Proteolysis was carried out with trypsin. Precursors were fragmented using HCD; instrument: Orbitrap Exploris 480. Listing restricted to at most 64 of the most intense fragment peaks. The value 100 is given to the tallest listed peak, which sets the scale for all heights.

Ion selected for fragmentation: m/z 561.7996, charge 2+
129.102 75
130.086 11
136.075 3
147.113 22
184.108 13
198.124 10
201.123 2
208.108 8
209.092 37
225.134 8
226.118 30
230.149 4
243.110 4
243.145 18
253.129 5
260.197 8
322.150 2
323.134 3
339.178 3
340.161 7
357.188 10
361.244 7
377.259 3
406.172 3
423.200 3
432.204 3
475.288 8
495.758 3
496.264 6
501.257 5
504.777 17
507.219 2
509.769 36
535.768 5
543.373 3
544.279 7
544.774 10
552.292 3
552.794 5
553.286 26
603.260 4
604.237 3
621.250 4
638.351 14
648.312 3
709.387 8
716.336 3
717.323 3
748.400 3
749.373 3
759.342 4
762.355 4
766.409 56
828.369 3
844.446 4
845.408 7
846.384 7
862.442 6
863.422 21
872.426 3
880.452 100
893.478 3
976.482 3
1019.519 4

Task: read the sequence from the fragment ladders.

Converting the precursor at m/z 561.7996 (2+) to neutral mass gives 1121.585 Da.

y ladder, starting at 19.018 for water plus a proton, read from the C-terminus:
y1 147.113: +128.095 = K
y2 260.197: +113.084 = L/I
y3 361.244: +101.047 = T
y4 475.288: +114.044 = N
y5 638.351: +163.063 = Y
y6 709.387: +71.036 = A
y7 766.409: +57.022 = G
y8 880.452: +114.043 = N
Delta mass, final y ion to intact peptide (MH+): 242.14 = a gap consistent with E + L/I, or K + N

With a proton (1.007) as the starting point, the b ladder from the N-terminus reads:
b2 243.145: +242.138 = a gap consistent with E + L/I, or K + N
b3 357.188: +114.043 = N
b(n) 648.312: +291.124 = a gap consistent with Q + Y
b(n) 762.355: +114.043 = N
b(n) 976.482: +214.127 = a gap consistent with L/I + T
Taking water and the last b ion from MH+ leaves 128.10 = K

These singly charged ions give only part of the sequence: [242.138]NGAYNTLK. Leu and Ile weigh the same, so both are written L.

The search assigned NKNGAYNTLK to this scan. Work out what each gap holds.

Gap 242.138 -> NK (242.138)
Peptide mass: 1121.583 Da (calculated).

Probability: 0.99
Fragment assignments: y1-H2O at 129.102 | y1-NH3 at 130.086 | imm(Y) at 136.075 | y1 at 147.113 | b2-H2O at 225.134 | b2-NH3 at 226.118 | NGA internal at 243.110 | b2 at 243.145 | y2 at 260.197 | b3-H2O at 339.178 | b3-NH3 at 340.161 | b3 at 357.188 | y3 at 361.244 | NGAY internal at 406.172 | b8-H2O 2+ at 423.200 | b8 2+ at 432.204 | y4 at 475.288 | y9-NH3 2+ at 496.264 | y9 2+ at 504.777 | parent-H2O 2+ at 552.794 | parent-NH3 2+ at 553.286 | y5 at 638.351 | b6 at 648.312 | y6 at 709.387 | y7-H2O at 748.400 | b7 at 762.355 | y7 at 766.409 | y8-H2O at 862.442 | y8-NH3 at 863.422 | y8 at 880.452 | b9 at 976.482